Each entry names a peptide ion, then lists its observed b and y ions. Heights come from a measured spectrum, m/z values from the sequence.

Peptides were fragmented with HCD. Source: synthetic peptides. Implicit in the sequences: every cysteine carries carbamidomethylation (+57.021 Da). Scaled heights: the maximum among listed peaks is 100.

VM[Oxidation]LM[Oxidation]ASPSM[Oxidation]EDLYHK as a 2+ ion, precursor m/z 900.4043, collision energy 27
1135.51:100 [y(9)]
1222.54:50 [y(10)]
247.11:45 [b(2)]
777.35:43 [y(13)++]
1293.58:43 [y(11)]
360.20:31 [b(3)]
284.17:19 [y(2)]
507.23:19 [b(4)]
665.30:19 [b(6)]
578.27:17 [b(5)]
1440.61:17 [y(12)]
1553.70:17 [y(13)]
447.24:12 [y(3)]
647.29:12 [y(11)++]
850.87:12 [y(14)++]
560.32:10 [y(4)]
720.81:10 [y(12)++]
675.35:7 [y(5)]
804.39:7 [y(6)]
1038.46:5 [y(8)]
568.26:2 [y(9)++]
951.42:2 [y(7)]
1516.64:2 [b(13)]

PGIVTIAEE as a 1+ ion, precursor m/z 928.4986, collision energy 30
268.17:100 [b(3)]
367.23:70 [b(4)]
468.28:54 [b(5)]
155.08:28 [b(2)]
581.37:20 [b(6)]
652.40:20 [b(7)]
781.45:10 [b(8)]
348.14:7 [y(3)]
562.27:5 [y(5)]
277.10:3 [y(2)]

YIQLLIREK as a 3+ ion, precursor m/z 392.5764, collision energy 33
658.42:100 [y(5)]
545.34:75 [y(4)]
771.51:69 [y(6)]
432.26:39 [y(3)]
147.11:32 [y(1)]
329.72:14 [y(5)++]
899.57:11 [y(7)]
277.15:7 [b(2)]
405.21:6 [b(3)]
386.26:4 [y(6)++]
450.29:4 [y(7)++]
900.57:4 [b(7)]
273.17:3 [y(4)++]
450.79:2 [b(7)++]

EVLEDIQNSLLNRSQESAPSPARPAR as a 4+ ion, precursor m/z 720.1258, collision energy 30
803.09:100 [y(22)+++]
727.05:93 [y(20)+++]
883.79:88 [y(24)+++]
846.10:83 [y(23)+++]
684.36:55 [y(19)+++]
764.74:48 [y(21)+++]
229.12:33 [b(2)]
646.35:20 [y(18)+++]
505.28:12 [y(10)++]
579.64:12 [y(16)+++]
541.95:11 [y(15)+++]
617.34:11 [y(17)+++]
342.20:8 [b(3)]
878.12:8 [b(24)+++]
426.25:7 [y(8)++]
471.24:5 [b(4)]
569.80:5 [y(11)++]
175.12:4 [y(1)]
343.21:4 [y(3)]
586.27:4 [b(5)]
851.48:4 [y(8)]
503.93:3 [y(14)+++]
633.83:3 [y(12)++]
677.35:3 [y(13)++]
699.36:3 [b(6)]
1090.07:3 [y(20)++]
916.82:1 [y(25)+++]

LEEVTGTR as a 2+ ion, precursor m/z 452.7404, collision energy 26
662.35:100 [y(6)]
243.13:47 [b(2)]
434.24:33 [y(4)]
533.30:27 [y(5)]
791.39:27 [y(7)]
372.18:14 [b(3)]
333.19:12 [y(3)]
175.12:2 [y(1)]
217.62:2 [y(4)++]
471.24:2 [b(4)]

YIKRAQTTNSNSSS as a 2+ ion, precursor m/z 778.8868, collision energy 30
639.33:100 [b(11)++]
682.85:76 [b(12)++]
760.45:52 [b(6)]
1076.58:46 [b(9)]
1277.66:34 [b(11)]
1280.62:30 [y(12)]
582.31:25 [b(10)++]
640.81:25 [y(12)++]
277.15:23 [b(2)]
726.37:23 [b(13)++]
861.49:23 [b(7)]
561.35:20 [b(4)]
1152.52:19 [y(11)]
1163.62:19 [b(10)]
962.54:16 [b(8)]
538.80:13 [b(9)++]

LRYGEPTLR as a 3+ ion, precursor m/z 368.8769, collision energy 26
486.30:100 [y(4)]
243.66:83 [y(4)++]
619.32:58 [b(5)]
389.25:48 [y(3)]
490.28:48 [b(4)]
288.20:20 [y(2)]
270.19:17 [b(2)]
310.16:15 [b(5)++]
175.12:11 [y(1)]
433.26:4 [b(3)]
496.27:4 [y(8)++]
245.64:3 [b(4)++]
358.69:3 [b(6)++]
409.21:1 [b(7)++]

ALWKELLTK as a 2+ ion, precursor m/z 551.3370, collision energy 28
459.28:100 [y(7)++]
917.55:74 [y(7)]
731.47:52 [y(6)]
603.37:32 [y(5)]
515.82:27 [y(8)++]
248.16:26 [y(2)]
147.11:20 [y(1)]
185.13:19 [b(2)]
854.51:15 [b(7)]
741.43:14 [b(6)]
474.33:11 [y(4)]
955.56:9 [b(8)]
361.24:7 [y(3)]
628.35:7 [b(5)]
371.21:6 [b(3)]
366.24:1 [y(6)++]
499.30:1 [b(4)]
1030.63:1 [y(8)]

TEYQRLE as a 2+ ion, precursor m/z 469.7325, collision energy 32
708.37:100 [y(5)]
545.30:26 [y(4)]
231.10:25 [b(2)]
837.41:14 [y(6)]
417.25:11 [y(3)]
148.06:3 [y(1)]
678.32:3 [b(5)]
261.14:2 [y(2)]
354.69:2 [y(5)++]
339.66:1 [b(5)++]

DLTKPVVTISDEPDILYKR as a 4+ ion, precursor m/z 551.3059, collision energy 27
618.32:100 [y(10)++]
452.77:28 [y(7)++]
674.86:27 [y(11)++]
725.38:22 [y(12)++]
654.38:19 [b(6)]
574.80:17 [y(9)++]
904.53:16 [y(7)]
753.45:15 [b(7)]
854.50:15 [b(8)]
517.29:10 [y(8)++]
872.98:10 [y(15)++]
229.12:7 [b(2)]
579.36:6 [y(4)]
303.21:5 [y(2)]
466.28:5 [y(3)]
346.73:4 [y(5)++]
427.75:4 [b(8)++]
450.24:4 [y(11)+++]
692.45:4 [y(5)]
1235.63:4 [y(10)]
175.12:3 [y(1)]
582.32:3 [y(15)+++]
658.70:3 [y(17)+++]
807.47:3 [y(6)]
527.81:2 [b(10)++]
625.02:2 [y(16)+++]
774.92:2 [y(13)++]
1033.57:2 [y(8)]
330.17:1 [b(3)]
412.55:1 [y(10)+++]
967.58:1 [b(9)]
1148.59:1 [y(9)]

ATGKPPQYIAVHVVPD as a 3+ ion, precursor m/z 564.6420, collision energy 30
231.10:100 [y(2)]
632.35:27 [b(12)++]
681.88:24 [b(13)++]
731.41:15 [b(14)++]
173.09:13 [b(2)]
731.91:12 [y(13)++]
680.37:10 [b(7)]
843.44:7 [b(8)]
358.21:6 [b(4)]
330.17:5 [y(3)]
1126.63:5 [b(11)]
340.69:4 [b(7)++]
736.40:4 [y(7)]
760.42:4 [y(14)++]
455.26:3 [b(5)]
514.28:3 [b(10)++]
276.66:2 [b(6)++]
422.22:2 [b(8)++]
552.31:2 [b(6)]
566.29:2 [y(5)]
665.36:2 [y(6)]
849.48:2 [y(8)]
1012.55:2 [y(9)]
230.11:1 [b(3)]
478.76:1 [b(9)++]
563.82:1 [b(11)++]
810.94:1 [y(15)++]
1027.56:1 [b(10)]

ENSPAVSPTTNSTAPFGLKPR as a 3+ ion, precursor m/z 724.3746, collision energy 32
814.49:100 [y(7)]
787.42:91 [y(15)++]
743.90:81 [y(14)++]
921.00:45 [y(18)++]
407.75:32 [y(7)++]
244.09:30 [b(2)]
885.53:26 [y(8)]
272.17:24 [y(2)]
836.95:20 [y(16)++]
986.58:20 [y(9)]
1073.61:18 [y(10)]
1486.80:17 [y(14)]
1187.65:16 [y(11)]
400.27:15 [y(3)]
570.37:15 [y(5)]
331.12:12 [b(3)]
872.47:12 [y(17)++]
1288.70:11 [y(12)]
644.85:10 [y(12)++]
717.44:10 [y(6)]
175.12:7 [y(1)]
695.38:7 [y(13)++]
964.52:7 [y(19)++]
1573.83:7 [y(15)]
443.27:6 [y(8)++]
1389.75:6 [y(13)]
598.28:5 [b(6)]
594.33:4 [y(11)++]
499.21:3 [b(5)]
513.35:2 [y(4)]
537.31:2 [y(10)++]
883.42:2 [b(9)]
359.22:1 [y(6)++]
493.79:1 [y(9)++]
685.32:1 [b(7)]